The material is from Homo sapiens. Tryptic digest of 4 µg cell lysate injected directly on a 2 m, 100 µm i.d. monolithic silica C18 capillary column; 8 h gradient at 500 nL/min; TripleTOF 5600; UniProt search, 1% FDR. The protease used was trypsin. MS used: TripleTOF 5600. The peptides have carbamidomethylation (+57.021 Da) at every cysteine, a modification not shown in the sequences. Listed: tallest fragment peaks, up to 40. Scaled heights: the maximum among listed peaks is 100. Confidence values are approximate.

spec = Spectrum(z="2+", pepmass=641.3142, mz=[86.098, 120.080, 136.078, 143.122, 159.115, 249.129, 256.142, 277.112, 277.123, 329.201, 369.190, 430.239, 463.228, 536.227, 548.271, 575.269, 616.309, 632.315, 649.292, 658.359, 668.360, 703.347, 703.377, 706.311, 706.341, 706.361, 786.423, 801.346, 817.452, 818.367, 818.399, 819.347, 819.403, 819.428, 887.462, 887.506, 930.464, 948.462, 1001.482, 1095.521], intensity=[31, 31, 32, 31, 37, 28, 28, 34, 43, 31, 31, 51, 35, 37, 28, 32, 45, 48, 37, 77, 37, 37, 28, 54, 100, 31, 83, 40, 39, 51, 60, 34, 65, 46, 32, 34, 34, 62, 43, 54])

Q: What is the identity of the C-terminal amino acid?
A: R, arginine.

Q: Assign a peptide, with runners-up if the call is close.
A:
  SVFEIGLCSNR 0.99

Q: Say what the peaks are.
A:
706.341 → y(6)+
819.403 → y(7)+
948.462 → y(8)+
1095.521 → y(9)+
632.315 → parent-H2O++
536.227 → y(4)+
159.115 → a(2)+
930.464 → y(8)-H2O+
120.080 → Imm-F
86.098 → Imm-L/I
548.271 → y(9)++

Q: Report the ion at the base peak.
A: For m/z 706.341, the assignment is y(6)+: the last 6 residues (GLCSNR), charge 1+.

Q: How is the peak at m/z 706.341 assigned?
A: m/z 706.341 is labelled y(6)+, which refers to the last 6 residues (GLCSNR), charge 1+.